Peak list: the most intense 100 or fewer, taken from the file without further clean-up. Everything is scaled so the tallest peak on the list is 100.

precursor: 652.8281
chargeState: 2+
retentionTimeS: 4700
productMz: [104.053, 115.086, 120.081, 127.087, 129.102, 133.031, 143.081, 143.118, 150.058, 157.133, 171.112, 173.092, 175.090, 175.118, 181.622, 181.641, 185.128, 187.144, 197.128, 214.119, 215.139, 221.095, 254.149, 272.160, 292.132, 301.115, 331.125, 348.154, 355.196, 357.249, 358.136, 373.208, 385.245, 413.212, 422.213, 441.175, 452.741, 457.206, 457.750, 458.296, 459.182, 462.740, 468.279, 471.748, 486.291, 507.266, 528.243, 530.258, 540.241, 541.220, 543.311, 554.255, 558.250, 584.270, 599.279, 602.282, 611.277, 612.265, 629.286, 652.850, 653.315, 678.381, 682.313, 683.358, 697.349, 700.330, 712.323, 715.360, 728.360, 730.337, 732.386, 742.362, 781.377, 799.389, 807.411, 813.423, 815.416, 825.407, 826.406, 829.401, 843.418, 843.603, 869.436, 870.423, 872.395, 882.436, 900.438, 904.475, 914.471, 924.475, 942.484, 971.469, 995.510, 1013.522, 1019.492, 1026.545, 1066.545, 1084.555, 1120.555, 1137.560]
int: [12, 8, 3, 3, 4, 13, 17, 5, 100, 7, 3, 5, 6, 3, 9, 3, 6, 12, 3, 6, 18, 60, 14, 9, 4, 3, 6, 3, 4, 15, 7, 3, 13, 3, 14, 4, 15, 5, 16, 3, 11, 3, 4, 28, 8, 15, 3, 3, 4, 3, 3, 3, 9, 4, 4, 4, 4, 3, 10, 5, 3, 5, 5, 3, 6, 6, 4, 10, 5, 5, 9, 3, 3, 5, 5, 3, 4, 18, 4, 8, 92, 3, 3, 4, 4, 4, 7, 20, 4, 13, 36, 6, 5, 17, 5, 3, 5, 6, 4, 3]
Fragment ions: 150.058 y1 +M, 221.095 y2 +A, 292.132 y3 +A, 215.139 b2 +LT, 272.160 b3 +G, 385.245 b4 +I, 486.291 b5 +T, 543.311 b6 +G, 715.360 b8 +GD, 843.418 b9 +Q, 942.484 b10 +V, 1013.522 b11 +A, 1084.555 b12 +A, 197.128 b2-H2O, 254.149 b3-H2O, 468.279 b5-H2O, 697.349 b8-H2O, 825.407 b9-H2O, 924.475 b10-H2O, 995.510 b11-H2O, 1066.545 b12-H2O, 187.144 a2, 357.249 a4, 458.296 a5, 115.086 int. AA-CO, 143.081 int. AA, 143.118 int. GI-CO, 171.112 int. GI, 214.119 int. AAA, 301.115 int. GDQ, 331.125 int. TGGD, 358.136 int. GGDQ, 373.208 int. TGIT, 104.053 imm M, 826.406 b9-H2O iso1
Leading candidate: LTGITGGDQVAAAM - confident
PTMs: none
Explained intensity: 59%
Observed mass: 1303.642 Da
Peptide ends: one end was not made by the enzyme
Residues whose order the peaks leave open: L1-T2, G7-D8

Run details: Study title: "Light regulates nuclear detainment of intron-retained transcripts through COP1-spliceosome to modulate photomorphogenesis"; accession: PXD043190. Sample from Arabidopsis thaliana. The study asks how light and the E3 ligase COP1 control intron retention and nuclear detainment of intron-retained transcripts through the spliceosome during Arabidopsis seedling photomorphogenesis. For this proteomics part, tagged dominant cop1-6 suppressor proteins (DCS1–DCS6) were immunoprecipitated from overexpression lines, and co-purified proteins were identified to define the DCS interactomes and their links to the spliceosome. Recorded for this sample: genotype: DCS2 overexpression (YFP tag); treatment: immunoprecipitation bait DCS2 (YFP tag). Protease used: trypsin. Mass spectrometer Orbitrap Fusion, fragmentation HCD.